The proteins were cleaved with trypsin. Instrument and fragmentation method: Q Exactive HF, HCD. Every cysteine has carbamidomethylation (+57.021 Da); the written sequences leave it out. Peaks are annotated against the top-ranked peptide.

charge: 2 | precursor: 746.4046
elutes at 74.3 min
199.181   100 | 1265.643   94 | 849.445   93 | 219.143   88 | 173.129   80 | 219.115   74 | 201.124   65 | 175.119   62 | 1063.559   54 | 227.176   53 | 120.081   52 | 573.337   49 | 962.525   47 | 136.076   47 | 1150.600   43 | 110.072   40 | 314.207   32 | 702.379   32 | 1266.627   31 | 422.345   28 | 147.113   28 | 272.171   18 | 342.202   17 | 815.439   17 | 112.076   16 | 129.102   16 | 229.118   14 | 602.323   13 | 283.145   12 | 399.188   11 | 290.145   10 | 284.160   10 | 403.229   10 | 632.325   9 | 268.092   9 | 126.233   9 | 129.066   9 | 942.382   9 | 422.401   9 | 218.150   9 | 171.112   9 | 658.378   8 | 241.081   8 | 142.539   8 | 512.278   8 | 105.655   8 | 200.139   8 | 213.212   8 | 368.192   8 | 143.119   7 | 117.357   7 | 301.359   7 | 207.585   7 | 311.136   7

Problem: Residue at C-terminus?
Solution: Arginine, R.

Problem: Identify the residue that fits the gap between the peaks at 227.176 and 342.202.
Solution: The gap equals 115.026 and corresponds to aspartate (D), which has a residue mass of 115.027.

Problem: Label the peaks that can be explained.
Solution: 120.081 (immonium F), 143.119 (int(GL-CO)), 171.112 (int(GL)), 175.119 (y1), 199.181 (a2), 201.124 (int(LD-CO)), 227.176 (b2), 229.118 (int(LD)), 290.145 (y2), 314.207 (a3), 342.202 (b3), 403.229 (y3), 512.278 (b5-H2O), 573.337 (y5), 702.379 (y6), 849.445 (y7), 962.525 (y8), 1063.559 (y9), 1150.600 (y10), 1265.643 (y11)

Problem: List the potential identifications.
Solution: ILDSTLFEGLIDR [99%]

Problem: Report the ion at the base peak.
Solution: m/z 199.181 is identified as a2, representing the first 2 residues (IL), charge 1+, minus CO.

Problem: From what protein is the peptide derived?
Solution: Muscle-specific protein 300 kDa (Msp300, M9MRD1), residues 3691 to 3703.

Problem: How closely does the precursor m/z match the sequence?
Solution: The m/z should be 746.4063 in theory, so the error is -2.3 ppm.

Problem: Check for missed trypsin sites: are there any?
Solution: None.